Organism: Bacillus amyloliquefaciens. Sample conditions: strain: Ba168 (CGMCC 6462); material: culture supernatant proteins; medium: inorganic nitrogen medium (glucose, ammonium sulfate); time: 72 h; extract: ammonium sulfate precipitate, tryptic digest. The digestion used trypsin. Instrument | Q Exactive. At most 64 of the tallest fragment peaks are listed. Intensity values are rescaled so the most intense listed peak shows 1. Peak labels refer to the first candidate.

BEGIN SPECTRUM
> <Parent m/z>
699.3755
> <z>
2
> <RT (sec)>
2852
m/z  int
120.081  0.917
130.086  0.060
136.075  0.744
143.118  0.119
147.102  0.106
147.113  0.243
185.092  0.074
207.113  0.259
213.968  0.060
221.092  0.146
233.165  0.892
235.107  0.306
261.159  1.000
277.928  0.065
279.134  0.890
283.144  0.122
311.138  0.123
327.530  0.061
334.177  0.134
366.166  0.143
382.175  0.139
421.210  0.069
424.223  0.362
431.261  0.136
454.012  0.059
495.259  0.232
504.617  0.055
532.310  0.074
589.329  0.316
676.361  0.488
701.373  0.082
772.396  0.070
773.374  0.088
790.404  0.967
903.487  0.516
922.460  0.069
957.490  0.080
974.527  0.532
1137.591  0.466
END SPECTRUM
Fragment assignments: y1 at 147.113 | y4 at 431.261 | y5 at 532.310 | y6 at 589.329 | y7 at 676.361 | y8 at 790.404 | y9 at 903.487 | y10 at 974.527 | y11 at 1137.591 | b2 at 261.159 | b3 at 424.223 | b4 at 495.259 | y1-17 at 130.086 | y8-18 at 772.396 | y8-17 at 773.374 | y10-17 at 957.490 | a2 at 233.165 | int. YA-28 at 207.113 | int. YA at 235.107 | int. FY-28 at 283.144 | int. FY at 311.138 | int. FYA at 382.175 | Imm-F at 120.081 | Imm-Y at 136.075
Peptide candidates:
#1 IFYAINSGTGQVK [confident]
Modified residues: none | Chemical formula: C64H100N16O19 | Mass error: +1.0 ppm | Intensity explained: 81% | Cleavages seen: 9 of 12 | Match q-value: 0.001 | Observed mass: 1396.736 Da | Specificity: one end was not made by the enzyme | Residues whose order the peaks leave open: I1-F2, G10-V12